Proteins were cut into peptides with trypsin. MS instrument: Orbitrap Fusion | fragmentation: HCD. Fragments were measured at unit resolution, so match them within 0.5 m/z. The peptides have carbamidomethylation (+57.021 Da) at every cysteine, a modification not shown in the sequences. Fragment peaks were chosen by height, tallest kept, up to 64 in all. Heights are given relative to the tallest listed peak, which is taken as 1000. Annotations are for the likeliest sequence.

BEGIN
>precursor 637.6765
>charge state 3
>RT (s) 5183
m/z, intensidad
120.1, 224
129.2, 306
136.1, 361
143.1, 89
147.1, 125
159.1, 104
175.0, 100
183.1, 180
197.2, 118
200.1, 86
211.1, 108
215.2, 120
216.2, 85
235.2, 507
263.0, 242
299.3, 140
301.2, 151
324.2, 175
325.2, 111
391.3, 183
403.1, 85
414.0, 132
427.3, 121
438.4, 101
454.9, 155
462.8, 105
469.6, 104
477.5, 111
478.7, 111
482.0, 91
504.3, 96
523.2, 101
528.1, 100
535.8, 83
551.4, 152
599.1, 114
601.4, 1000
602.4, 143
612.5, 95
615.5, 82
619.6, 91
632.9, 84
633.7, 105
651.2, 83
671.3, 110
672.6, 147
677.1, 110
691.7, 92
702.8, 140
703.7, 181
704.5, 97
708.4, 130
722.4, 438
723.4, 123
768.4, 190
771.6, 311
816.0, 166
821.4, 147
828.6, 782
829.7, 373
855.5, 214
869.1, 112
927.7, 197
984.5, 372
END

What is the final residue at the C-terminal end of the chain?
Lysine [K].

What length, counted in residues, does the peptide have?
17 residues long.

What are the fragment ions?
601.4 [y5]; 828.6 [y8]; 235.2 [a2]; 829.7 [y8 isotope]; 984.5 [b8]; 136.1 [Imm-Y]; 771.6 [y7]; 129.2 [y1-H2O]; 120.1 [Imm-F]; 855.5 [b7]; 927.7 [y9]; 391.3 [y3]; 708.4 [b6]; 147.1 [y1]; 504.3 [y4]

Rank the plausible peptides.
1. YVAKDMFEVGGIPLLMK	almost certain, 99%

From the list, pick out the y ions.
y1, y3, y4, y5, y7, y8 and y9.

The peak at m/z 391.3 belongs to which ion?
m/z 391.3: y3, the last 3 residues (LMK), charge 1+.

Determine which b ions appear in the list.
b6, b7 and b8.